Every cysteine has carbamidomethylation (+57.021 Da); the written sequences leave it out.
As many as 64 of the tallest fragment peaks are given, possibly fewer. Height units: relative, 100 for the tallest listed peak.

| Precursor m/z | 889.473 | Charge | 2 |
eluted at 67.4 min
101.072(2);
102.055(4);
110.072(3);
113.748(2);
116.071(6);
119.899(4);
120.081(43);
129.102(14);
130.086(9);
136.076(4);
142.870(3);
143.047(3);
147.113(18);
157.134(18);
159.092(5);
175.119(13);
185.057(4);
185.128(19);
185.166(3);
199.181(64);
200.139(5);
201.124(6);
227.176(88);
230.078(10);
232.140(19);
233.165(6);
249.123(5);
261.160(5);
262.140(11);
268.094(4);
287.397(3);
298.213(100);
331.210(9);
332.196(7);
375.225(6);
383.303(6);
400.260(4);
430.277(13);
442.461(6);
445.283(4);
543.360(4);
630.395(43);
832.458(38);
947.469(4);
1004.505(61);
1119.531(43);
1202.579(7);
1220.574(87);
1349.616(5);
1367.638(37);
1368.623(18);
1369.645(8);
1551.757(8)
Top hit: IIALFTN(deam)GDSDSIVVGR (99%)
Formula: C78H128N20O27
Calculated monoisotopic mass: 1776.9258 Da
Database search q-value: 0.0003
Observed mass: 1776.931 Da
Residues whose order the peaks leave open: S10-D11
Labelled peaks:
101.072(2) [unassigned];
102.055(4) [unassigned];
110.072(3) [unassigned];
113.748(2) [unassigned];
116.071(6) [unassigned];
119.899(4) [unassigned];
120.081(43) [imm F];
129.102(14) [unassigned];
130.086(9) [unassigned];
136.076(4) [unassigned];
142.870(3) [unassigned];
143.047(3) [unassigned];
147.113(18) [unassigned];
157.134(18) [int. IA-CO];
159.092(5) [unassigned];
175.119(13) [y1];
185.057(4) [unassigned];
185.128(19) [int. IA];
185.166(3) [unassigned];
199.181(64) [a2];
200.139(5) [unassigned];
201.124(6) [int. SI];
227.176(88) [b2];
230.078(10) [unassigned];
232.140(19) [y2];
233.165(6) [int. LF-CO];
249.123(5) [int. FT];
261.160(5) [int. LF];
262.140(11) [unassigned];
268.094(4) [unassigned];
287.397(3) [unassigned];
298.213(100) [b3];
331.210(9) [y3];
332.196(7) [int. ALF];
375.225(6) [unassigned];
383.303(6) [unassigned];
400.260(4) [unassigned];
430.277(13) [y4];
442.461(6) [unassigned];
445.283(4) [int. IALF];
543.360(4) [y5];
630.395(43) [y6];
832.458(38) [y8];
947.469(4) [y9];
1004.505(61) [y10];
1119.531(43) [y11];
1202.579(7) [y12-H2O];
1220.574(87) [y12];
1349.616(5) [y13-H2O];
1367.638(37) [y13];
1368.623(18) [unassigned];
1369.645(8) [unassigned];
1551.757(8) [y15]

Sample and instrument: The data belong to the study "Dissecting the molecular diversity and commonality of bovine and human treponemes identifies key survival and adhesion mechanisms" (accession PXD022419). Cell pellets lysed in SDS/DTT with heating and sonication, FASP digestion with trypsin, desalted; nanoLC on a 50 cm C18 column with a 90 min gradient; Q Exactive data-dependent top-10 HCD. Sample details: material: cell pellet. Digestion: trypsin. Measurements were performed with Q Exactive as the instrument.